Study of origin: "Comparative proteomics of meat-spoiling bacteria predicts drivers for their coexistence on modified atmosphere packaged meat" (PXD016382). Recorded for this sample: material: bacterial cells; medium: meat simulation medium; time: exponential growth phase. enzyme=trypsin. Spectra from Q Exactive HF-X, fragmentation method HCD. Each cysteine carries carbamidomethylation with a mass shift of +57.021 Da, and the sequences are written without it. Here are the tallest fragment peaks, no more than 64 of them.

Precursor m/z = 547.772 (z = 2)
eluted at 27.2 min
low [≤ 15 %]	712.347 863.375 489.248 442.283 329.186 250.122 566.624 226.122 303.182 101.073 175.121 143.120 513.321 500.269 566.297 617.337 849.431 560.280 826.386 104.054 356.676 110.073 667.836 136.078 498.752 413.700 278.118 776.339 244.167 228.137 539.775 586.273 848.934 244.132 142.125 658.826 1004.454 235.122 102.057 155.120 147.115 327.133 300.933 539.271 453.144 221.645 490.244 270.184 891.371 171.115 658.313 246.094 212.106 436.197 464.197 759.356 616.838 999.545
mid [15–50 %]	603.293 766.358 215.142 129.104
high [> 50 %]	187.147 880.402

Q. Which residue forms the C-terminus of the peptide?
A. Arginine, R.

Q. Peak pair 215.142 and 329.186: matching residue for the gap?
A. The gap amounts to 114.044; the matching residue is asparagine (N) at residue mass 114.043.

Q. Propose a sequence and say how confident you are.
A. TINYNGEQR
Posterior probability: 0.99

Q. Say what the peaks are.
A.
ion	m/z
immonium Q	101.073
immonium E	102.057
immonium Y	136.078
y1	175.121
a2	187.147
b2	215.142
internal IN	228.137
internal NY-CO	250.122
internal NY	278.118
y2	303.182
b3	329.186
y4	489.248
y5	603.293
y6	766.358
y7-NH3	863.375
y7	880.402

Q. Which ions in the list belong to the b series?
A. b2 and b3.

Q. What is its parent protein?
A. Beta-lactamase (bla, A0AAW9K0Q3, Carnobacterium maltaromaticum), residues 68 to 76.

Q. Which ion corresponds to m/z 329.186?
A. Peak m/z 329.186 -> b3: the first 3 residues (TIN), charge 1+.